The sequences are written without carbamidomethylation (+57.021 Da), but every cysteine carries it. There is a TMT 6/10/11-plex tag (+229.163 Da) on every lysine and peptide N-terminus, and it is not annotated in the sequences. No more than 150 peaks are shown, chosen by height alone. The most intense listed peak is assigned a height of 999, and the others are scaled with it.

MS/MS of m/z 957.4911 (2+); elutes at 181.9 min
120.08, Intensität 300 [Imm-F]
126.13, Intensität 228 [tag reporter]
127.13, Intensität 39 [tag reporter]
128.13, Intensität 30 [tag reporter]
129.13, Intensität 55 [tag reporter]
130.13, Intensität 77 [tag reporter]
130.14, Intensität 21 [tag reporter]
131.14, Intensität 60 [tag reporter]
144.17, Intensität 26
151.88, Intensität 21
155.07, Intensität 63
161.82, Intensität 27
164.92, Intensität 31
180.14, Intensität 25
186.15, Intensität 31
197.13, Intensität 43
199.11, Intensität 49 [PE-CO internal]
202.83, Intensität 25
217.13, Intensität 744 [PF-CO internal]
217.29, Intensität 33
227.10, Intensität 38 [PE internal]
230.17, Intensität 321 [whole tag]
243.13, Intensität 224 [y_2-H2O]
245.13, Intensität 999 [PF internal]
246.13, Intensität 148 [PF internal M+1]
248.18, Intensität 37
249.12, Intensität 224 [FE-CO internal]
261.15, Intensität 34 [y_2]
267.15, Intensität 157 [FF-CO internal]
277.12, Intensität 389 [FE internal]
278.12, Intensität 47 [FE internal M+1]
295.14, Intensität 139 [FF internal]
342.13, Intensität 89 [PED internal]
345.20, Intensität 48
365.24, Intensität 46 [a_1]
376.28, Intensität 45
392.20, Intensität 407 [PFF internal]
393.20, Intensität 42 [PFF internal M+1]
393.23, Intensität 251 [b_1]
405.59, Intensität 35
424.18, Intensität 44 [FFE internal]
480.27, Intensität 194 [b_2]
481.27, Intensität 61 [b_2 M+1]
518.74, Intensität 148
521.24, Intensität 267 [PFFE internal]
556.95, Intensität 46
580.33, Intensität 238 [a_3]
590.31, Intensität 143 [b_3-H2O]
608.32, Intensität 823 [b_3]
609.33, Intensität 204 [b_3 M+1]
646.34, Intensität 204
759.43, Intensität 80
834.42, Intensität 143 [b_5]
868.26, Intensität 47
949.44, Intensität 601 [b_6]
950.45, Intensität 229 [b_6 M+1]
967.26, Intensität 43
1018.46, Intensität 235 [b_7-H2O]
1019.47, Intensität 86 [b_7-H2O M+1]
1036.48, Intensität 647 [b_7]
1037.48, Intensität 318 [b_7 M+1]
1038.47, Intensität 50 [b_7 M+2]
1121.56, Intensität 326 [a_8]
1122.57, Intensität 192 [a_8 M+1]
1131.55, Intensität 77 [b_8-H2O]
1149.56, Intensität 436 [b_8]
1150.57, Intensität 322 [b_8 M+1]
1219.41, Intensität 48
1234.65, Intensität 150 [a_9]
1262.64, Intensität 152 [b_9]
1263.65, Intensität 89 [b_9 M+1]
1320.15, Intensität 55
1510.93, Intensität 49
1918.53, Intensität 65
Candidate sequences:
#1 YSQPEDSLIPFFEI [high]
Elemental formula: C88[13C]4H133N16[15N]O27
Theoretical neutral mass: 1912.9661 Da
Precursor mass error: +0.8 ppm
Bonds covered: 9 of 13
Source protein: Apolipoprotein B-100 (APOB, P04114)
Organism: Homo sapiens
Stretches of unproven order: P4-E5, P10-F12, E13-I14

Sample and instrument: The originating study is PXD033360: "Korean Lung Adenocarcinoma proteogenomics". The specimen is from Homo sapiens. The protease here was trypsin. Fragmentation: HCD; instrument: Q Exactive.